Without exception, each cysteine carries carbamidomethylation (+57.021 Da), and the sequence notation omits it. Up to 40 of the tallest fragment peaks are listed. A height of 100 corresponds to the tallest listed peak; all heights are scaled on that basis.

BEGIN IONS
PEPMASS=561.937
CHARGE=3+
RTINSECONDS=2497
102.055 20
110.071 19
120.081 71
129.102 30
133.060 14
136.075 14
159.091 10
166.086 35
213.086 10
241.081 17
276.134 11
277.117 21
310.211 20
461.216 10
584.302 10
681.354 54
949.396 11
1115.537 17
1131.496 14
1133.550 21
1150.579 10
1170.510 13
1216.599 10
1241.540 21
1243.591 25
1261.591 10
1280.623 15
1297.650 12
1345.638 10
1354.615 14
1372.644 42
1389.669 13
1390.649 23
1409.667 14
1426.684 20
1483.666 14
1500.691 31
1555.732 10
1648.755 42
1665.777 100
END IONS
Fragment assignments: 102.055 -> imm. E, 120.081 -> imm. F, 166.086 -> y(1), 241.081 -> b(2)-17, 276.134 -> y(2)-18, 277.117 -> y(2)-17, 949.396 -> b(8), 1131.496 -> b(10)-17, 1133.550 -> y(10)-17, 1150.579 -> y(10), 1243.591 -> b(11)-18, 1280.623 -> y(11)-17, 1297.650 -> y(11), 1372.644 -> b(12)-18, 1390.649 -> b(12), 1409.667 -> y(12)-17, 1426.684 -> y(12), 1500.691 -> b(13)-18, 1555.732 -> y(13)
Proposed sequence: QEEFSRDGKALEQF (99%)
Elemental formula: C73H110N20O26 | Theoretical neutral mass: 1682.7900 Da | Intensity explained: 48% | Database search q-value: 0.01 | Protein: Protein disulfide-isomerase A3 (Pdia3, P27773) | Organism: Mus musculus | Observed mass: 1682.789 Da

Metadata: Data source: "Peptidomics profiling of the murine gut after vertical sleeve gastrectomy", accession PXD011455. Source organism: Mus musculus. Experimental condition: extract: 80% acetonitrile supernatant, HLB solid phase extraction, reduced and alkylated peptides. Was there a digestion step? No, the peptides were measured without protease treatment. These spectra were measured on Q Exactive.